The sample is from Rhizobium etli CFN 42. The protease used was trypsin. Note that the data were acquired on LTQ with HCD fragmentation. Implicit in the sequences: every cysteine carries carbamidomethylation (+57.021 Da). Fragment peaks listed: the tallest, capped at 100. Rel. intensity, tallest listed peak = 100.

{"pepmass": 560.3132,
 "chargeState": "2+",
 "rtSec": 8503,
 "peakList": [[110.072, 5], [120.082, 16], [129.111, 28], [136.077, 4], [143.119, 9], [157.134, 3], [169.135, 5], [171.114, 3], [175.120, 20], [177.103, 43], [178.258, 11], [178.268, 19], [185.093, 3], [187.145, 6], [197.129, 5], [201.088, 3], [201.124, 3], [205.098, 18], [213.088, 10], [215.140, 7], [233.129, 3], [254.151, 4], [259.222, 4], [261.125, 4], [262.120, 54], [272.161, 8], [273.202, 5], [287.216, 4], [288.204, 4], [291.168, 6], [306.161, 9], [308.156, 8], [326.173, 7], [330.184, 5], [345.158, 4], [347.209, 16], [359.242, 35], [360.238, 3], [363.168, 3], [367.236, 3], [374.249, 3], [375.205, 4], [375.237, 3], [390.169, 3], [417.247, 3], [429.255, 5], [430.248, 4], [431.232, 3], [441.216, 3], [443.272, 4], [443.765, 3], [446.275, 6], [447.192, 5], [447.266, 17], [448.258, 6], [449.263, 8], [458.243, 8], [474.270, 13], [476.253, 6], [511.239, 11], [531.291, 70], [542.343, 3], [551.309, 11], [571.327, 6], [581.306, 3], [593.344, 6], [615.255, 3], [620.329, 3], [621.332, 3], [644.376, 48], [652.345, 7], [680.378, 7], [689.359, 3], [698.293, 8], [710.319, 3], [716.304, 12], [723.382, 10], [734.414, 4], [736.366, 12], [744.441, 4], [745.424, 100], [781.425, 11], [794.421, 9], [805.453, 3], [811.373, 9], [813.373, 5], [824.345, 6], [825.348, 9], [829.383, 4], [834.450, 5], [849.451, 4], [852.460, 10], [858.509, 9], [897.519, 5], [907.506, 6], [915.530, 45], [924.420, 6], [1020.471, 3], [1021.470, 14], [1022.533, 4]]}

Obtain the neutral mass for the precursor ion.
Multiplying (m/z − 1.00728) by 2 gives a neutral mass of 1118.612 Da.

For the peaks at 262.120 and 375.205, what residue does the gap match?
Peak-to-peak difference 113.085; matches leucine or isoleucine (L/I), residue mass 113.084.

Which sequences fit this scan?
GFGLTLGN[Deamidated]ALR [99%]

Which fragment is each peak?
imm. F 120.082; GL-CO internal 143.119; GL internal 171.114; y1 175.120; a2 177.103; LT-CO internal 187.145; LT-H2O internal 197.129; b2 205.098; LT internal 215.140; GLT-H2O internal 254.151; b3 262.120; GLT internal 272.161; y2 288.204; a4 347.209; y3 359.242; b4 375.205; a5 448.258; y9-H2O^2+ 449.263; b5-H2O 458.243; y4 474.270; b5 476.253; y5 531.291; parent-H2O^2+ 551.309; b6-H2O 571.327; y6 644.376; y7 745.424; y8 858.509; y9-H2O 897.519; y9 915.530

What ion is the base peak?
m/z 745.424 is identified as y7, representing the last 7 residues (TLGNALR), charge 1+.

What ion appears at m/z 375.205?
m/z 375.205 represents b4, namely the first 4 residues (GFGL), charge 1+.

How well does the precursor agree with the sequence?
Referenced to the computed m/z of 560.3115, the error is +3.1 ppm.

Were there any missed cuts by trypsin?
No, none.